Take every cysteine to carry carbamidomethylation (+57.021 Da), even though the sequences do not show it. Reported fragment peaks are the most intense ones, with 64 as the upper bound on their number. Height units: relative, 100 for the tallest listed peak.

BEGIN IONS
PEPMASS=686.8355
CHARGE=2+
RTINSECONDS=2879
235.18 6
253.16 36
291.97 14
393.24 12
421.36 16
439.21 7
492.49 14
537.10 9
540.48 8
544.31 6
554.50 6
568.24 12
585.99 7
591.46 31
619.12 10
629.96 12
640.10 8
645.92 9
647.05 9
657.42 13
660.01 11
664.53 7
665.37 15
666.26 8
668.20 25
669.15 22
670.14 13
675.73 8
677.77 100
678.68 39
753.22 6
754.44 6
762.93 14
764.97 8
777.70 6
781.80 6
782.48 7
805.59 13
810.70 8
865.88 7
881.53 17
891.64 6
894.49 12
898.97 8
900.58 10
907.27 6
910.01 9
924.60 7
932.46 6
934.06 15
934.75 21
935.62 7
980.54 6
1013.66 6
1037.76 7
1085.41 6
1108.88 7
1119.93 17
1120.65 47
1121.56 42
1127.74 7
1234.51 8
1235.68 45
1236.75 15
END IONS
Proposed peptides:
#1 HDWEN(+0.98)VVVFAR	good, 95%
Elemental formula: C63H89N17O18; Theoretical neutral mass: 1371.6571 Da; Share of listed intensity explained: 52%; Bonds covered: 8 of 10; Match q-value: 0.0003; Precursor neutral mass: 1371.656 Da; Order taken from the database: N5-V6, A10-R11
Marked peaks: 393.24 [y3] | 492.49 [y4] | 591.46 [y5] | 805.59 [y7] | 934.75 [y8] | 1120.65 [y9] | 1235.68 [y10] | 253.16 [b2] | 439.21 [b3] | 568.24 [b4] | 782.48 [b6] | 881.53 [b7] | 980.54 [b8] | 1127.74 [b9] | 235.18 [b2-H2O] | 421.36 [b3-H2O] | 665.37 [b5-H2O] | 677.77 [p-H2O(2+)] | 935.62 [y8 13C] | 1121.56 [y9 13C] | 1236.75 [y10 13C]

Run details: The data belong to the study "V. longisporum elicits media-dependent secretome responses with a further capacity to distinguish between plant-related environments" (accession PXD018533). In terms of species, the sample is from Verticillium longisporum. Sample conditions: strain: Vl43; material: culture supernatant (exoproteome); medium: simulated xylem medium; time: 4 days in test medium after 4 days pre-culture. Cleavage enzyme: trypsin. Measured on LTQ Orbitrap Velos (CID). Fragment masses are of low resolution, good to about 0.5 m/z.